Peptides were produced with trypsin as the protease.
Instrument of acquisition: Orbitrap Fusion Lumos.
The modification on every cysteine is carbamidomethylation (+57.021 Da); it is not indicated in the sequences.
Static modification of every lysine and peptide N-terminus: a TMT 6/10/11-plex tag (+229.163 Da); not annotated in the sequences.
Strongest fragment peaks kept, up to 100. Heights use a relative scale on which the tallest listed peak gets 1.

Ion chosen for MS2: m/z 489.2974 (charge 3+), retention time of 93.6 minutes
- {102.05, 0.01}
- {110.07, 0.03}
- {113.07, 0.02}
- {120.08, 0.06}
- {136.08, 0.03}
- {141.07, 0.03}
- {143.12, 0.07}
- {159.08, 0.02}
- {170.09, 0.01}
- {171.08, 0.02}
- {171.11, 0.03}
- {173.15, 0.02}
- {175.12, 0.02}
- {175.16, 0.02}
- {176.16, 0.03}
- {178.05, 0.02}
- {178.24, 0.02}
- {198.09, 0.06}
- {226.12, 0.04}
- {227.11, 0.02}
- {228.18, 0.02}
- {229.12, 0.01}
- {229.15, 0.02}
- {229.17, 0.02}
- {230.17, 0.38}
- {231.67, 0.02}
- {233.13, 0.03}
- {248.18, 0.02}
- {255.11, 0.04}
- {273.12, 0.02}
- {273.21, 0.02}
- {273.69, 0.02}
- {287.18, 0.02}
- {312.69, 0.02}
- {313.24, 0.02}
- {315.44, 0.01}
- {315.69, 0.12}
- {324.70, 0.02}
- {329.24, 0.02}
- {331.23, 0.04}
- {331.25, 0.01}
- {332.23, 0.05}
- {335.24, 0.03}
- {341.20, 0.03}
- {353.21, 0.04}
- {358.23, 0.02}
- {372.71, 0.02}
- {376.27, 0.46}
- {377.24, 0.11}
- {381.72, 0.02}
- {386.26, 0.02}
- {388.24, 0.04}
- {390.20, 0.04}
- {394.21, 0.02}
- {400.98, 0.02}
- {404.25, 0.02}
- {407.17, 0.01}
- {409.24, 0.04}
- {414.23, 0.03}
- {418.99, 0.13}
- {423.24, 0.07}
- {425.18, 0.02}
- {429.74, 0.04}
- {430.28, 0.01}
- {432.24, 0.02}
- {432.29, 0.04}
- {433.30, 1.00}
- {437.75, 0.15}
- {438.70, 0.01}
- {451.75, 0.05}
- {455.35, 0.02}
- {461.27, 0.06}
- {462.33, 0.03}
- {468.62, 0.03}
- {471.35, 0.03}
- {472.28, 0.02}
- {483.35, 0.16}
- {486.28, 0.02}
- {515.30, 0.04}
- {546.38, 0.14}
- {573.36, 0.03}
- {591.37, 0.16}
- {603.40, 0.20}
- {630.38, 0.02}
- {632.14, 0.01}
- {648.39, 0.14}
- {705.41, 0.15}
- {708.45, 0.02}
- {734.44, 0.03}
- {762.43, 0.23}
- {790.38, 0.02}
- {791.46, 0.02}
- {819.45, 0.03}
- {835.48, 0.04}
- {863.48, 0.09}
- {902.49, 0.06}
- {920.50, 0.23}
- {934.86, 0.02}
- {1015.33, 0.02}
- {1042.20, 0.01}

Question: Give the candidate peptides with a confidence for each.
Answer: FITGGGTGLGK
Reliability: very strong, 99%

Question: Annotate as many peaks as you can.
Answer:
433.30 y2
376.27 y1
230.17 whole tag
762.43 b6
920.50 b8
603.40 y4
591.37 b3
705.41 b5
546.38 y3
648.39 b4
377.24 b1
863.48 b7
143.12 GL-CO internal
120.08 immonium F
902.49 b8-H2O
835.48 a7
141.07 TG-H2O internal
573.36 b3-H2O
734.44 a6
462.33 a2
171.11 GL internal
159.08 TG internal
630.38 b4-H2O
273.12 TGGG internal
273.69 y3++

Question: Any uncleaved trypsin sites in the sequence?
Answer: No.

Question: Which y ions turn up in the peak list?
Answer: y1, y2, y3 and y4.

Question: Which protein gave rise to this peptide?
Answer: 2,4-dienoyl-CoA reductase 1 (NADK, A0ABI7YMC4), residues 260 to 270.